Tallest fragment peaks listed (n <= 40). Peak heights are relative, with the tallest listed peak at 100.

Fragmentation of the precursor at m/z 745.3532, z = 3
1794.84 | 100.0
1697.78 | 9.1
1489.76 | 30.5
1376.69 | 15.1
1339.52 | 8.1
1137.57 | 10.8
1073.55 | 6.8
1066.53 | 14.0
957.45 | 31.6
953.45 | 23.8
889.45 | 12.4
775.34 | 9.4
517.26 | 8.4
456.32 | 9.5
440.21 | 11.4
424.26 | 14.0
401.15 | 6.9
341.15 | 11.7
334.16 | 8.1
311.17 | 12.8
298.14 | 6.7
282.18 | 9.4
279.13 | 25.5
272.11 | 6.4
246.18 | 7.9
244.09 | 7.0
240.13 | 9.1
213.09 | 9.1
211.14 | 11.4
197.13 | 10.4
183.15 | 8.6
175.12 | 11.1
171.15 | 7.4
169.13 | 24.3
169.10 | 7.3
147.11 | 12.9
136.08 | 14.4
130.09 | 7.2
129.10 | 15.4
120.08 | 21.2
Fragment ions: 1794.84 -> y14, 129.10 -> y1-H2O, 136.08 -> Imm-Y, 147.11 -> y1, 341.15 -> b4, 440.21 -> b5, 456.32 -> y4, 1697.78 -> y13, 246.18 -> y2, 130.09 -> y1-NH3, 244.09 -> b3, 401.15 -> int PC[Propionamide]E
Proposed peptides: {"AGDPVPC[Propionamide]EMALYHC[Carbamidomethyl]YPIVK": 0.35}
Precursor neutral mass: 2233.038 Da

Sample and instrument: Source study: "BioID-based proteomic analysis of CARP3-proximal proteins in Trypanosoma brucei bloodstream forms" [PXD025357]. Sample origin: Trypanosoma brucei. The sample: material: cells; time: bloodstream form. Protein digestion was performed with trypsin. What were the spectra measured on? Q Exactive. Charge deconvolution was applied to those fragments whose charge was readable.